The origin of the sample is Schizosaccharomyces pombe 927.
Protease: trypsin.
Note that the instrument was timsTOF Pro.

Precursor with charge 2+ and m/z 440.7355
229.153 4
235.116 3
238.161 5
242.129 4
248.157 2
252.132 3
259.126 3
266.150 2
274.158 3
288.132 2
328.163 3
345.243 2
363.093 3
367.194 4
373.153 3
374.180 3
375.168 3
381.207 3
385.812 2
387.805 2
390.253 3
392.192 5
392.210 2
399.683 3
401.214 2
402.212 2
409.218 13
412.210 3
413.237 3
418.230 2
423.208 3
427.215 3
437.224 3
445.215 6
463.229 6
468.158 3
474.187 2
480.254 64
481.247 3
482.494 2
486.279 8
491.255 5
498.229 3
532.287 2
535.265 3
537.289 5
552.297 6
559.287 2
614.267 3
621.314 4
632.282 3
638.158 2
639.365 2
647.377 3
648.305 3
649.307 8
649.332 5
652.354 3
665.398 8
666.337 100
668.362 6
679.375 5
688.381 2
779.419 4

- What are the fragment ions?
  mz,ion
381.207,y(6)-H2O 2+
392.192,y(3)-NH3
401.214,b(3)
409.218,y(3)
463.229,y(4)-NH3
480.254,y(4)
649.307,y(5)-NH3
666.337,y(5)
779.419,y(6)

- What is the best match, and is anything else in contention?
  TIWAFSR (confidence 0.98)